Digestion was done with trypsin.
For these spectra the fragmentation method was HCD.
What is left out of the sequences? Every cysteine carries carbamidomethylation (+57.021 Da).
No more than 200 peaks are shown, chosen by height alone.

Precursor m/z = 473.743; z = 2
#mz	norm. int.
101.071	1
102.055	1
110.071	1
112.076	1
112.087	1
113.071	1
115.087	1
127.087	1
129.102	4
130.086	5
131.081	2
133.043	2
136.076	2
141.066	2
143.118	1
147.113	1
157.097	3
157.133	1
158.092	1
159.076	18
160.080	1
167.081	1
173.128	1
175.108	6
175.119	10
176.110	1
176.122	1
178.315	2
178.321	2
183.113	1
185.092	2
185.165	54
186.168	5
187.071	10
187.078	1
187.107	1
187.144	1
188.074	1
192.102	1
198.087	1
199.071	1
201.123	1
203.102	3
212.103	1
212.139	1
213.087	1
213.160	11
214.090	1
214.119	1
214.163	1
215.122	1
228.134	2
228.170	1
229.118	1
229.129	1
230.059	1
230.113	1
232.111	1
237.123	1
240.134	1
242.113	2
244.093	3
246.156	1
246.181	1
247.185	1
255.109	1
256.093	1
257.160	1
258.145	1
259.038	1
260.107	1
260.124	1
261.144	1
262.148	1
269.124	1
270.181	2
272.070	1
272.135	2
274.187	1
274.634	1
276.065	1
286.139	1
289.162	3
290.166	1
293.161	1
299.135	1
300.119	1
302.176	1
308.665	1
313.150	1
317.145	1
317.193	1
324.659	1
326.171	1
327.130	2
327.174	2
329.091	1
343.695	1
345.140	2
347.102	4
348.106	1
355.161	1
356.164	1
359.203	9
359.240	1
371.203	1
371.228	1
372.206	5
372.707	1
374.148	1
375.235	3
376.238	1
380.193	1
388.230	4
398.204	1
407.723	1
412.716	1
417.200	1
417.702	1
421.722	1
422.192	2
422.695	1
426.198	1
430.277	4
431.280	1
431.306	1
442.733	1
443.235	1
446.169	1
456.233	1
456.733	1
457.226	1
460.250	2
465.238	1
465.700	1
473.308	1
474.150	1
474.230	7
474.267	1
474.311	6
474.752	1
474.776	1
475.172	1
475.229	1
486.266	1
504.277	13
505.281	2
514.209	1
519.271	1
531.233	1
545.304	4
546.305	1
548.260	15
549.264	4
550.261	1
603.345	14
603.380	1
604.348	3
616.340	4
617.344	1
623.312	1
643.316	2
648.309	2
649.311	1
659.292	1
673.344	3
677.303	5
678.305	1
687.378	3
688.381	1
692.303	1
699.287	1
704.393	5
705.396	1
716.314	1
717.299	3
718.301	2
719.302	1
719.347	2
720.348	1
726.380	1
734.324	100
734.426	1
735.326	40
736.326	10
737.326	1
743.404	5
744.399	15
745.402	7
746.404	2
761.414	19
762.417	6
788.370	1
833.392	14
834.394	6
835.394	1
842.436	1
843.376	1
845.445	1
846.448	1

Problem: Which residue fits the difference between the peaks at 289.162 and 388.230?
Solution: The gap comes to 99.068. The residue that fits is valine (V), residue mass 99.068.

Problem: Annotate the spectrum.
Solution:
- y1 +R, 175.119
- y2 +N, 289.162
- y3 +V, 388.230
- y4 +C, 548.260
- y4++, 274.634
- y5 +E, 677.303
- y6 +G, 734.324
- y7 +V, 833.392
- y7++, 417.200
- b2 +LV, 213.160
- b3 +G, 270.181
- y1-NH3, 158.092
- y2-NH3, 272.135
- y3-NH3, 371.203
- y4-NH3, 531.233
- y5-H2O, 659.292
- y6-H2O, 716.314
- y6-NH3, 717.299
- a2, 185.165
- VG-CO internal, 129.102
- VG internal, 157.097
- GE-CO internal, 159.076
- GE internal, 187.071
- VN internal, 214.119
- CV-CO internal, 232.111
- CV internal, 260.107
- VGE internal, 286.139
- GEC-H2O internal, 329.091
- GEC internal, 347.102
- CVN internal, 374.148
- VGEC internal, 446.169
- immonium E, 102.055
- immonium R-NH3, 112.087
- immonium C(cam), 133.043
- GE-CO internal 13C, 160.080
- y1 13C, 176.122
- a2 13C, 186.168
- b2 13C, 214.163
- y2 13C, 290.166
- GEC internal 13C, 348.106
- y7++ 13C, 417.702
- y4 13C, 549.264
- y5 13C, 678.305
- y6-NH3 13C, 718.301
- y6-NH3 13C2, 719.302
- y6 13C, 735.326
- y6 13C2, 736.326
- y6 13C3, 737.326
- y7 13C, 834.394
- y7 13C2, 835.394

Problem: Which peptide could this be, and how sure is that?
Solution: LVGECVNR
Reliability: 99%
Competing matches: none in contention
Probable second peptide in the scan: CDGPCALR, 2+, precursor 474.71. Ions: b2 276.065, y3 359.240, y4 519.271, y6 673.344, y7 788.370